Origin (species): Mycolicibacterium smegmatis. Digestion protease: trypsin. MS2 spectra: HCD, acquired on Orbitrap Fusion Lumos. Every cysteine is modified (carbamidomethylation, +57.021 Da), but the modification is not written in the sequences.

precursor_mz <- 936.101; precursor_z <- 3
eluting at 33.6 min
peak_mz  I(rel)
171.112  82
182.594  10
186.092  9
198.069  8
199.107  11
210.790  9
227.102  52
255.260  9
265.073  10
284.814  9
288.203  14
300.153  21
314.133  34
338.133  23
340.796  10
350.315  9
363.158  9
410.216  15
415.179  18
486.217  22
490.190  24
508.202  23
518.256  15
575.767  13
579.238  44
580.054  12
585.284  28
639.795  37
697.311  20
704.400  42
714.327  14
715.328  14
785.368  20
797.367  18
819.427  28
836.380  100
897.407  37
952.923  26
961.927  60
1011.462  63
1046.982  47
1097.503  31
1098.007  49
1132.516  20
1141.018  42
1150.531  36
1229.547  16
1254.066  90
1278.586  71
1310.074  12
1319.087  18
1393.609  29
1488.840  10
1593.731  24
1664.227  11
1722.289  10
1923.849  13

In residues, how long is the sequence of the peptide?
28 amino acid residues.

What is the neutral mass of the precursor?
2805.281 Da; that is (m/z − 1.00728) times 3.

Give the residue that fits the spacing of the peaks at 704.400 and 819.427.
Observed difference: 115.027. Matching residue: aspartate (D). Residue mass: 115.027.

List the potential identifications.
- AVEPESTAVEAESLDGADTDDSSGGKLR (prob. 0.99)

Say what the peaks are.
171.112,b2
199.107,int. EP-CO
227.102,int. EP
288.203,y2
300.153,b3
314.133,int. PES
410.216,y8++
415.179,int. PEST
486.217,int. PESTA
518.256,y10++
575.767,y11++
585.284,int. PESTAV
639.795,y13++
697.311,y14++
704.400,y7
714.327,b7
785.368,b8
797.367,y16++
819.427,y8
836.380,y25+++
897.407,y18++
952.923,y19-H2O++
961.927,y19++
1011.462,y20++
1046.982,y21++
1097.503,y22++
1098.007,y22++ 13C
1132.516,y11-H2O
1141.018,y23++
1150.531,y11
1254.066,y25++
1278.586,y13
1310.074,y26-NH3++
1393.609,y14
1593.731,y16